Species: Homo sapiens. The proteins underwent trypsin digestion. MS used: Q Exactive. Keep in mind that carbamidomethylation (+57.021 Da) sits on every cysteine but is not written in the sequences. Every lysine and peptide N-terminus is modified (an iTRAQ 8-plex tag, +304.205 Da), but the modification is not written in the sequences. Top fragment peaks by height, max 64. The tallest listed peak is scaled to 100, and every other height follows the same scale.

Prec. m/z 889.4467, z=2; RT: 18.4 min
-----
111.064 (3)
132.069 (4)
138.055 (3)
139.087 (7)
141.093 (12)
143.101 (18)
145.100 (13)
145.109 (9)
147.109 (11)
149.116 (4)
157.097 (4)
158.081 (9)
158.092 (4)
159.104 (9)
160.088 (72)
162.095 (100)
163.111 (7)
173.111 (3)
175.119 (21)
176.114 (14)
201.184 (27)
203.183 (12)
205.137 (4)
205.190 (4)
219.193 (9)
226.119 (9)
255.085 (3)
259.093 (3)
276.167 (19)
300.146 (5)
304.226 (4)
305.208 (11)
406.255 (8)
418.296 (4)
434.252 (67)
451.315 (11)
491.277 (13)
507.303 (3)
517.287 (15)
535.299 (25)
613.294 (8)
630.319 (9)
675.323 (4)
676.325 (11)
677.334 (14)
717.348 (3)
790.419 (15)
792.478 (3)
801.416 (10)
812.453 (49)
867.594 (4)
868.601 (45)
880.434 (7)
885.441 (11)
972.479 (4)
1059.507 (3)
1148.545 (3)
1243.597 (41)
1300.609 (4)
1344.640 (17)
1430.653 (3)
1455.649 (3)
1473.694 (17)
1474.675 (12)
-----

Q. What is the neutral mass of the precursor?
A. 1776.879 Da, i.e. (m/z − 1.00728) × 2.

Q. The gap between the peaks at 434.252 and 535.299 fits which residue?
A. Here the gap is 101.047, a match for threonine (T) with its residue mass of 101.048.

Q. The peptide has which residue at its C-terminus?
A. R, arginine.

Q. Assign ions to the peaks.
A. 175.119 is y1 | 276.167 is y2 | 630.319 is y5 | 717.348 is y6 | 885.441 is y8 | 972.479 is y9 | 1059.507 is y10 | 1243.597 is y12 | 1344.640 is y13 | 434.252 is b1 | 535.299 is b2 | 158.092 is y1-NH3 | 613.294 is y5-NH3 | 517.287 is b2-H2O | 406.255 is a1 | 507.303 is a2 | 880.434 is parent-H2O^2

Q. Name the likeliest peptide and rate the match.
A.
#1 ETPSSSPASPQETR	0.99

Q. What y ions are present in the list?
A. y1, y2, y5, y6, y8, y9, y10, y12 and y13.

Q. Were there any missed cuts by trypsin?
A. No missed sites.

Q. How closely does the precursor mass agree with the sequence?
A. m/z calculated: 889.4471. Resulting error: -0.5 ppm.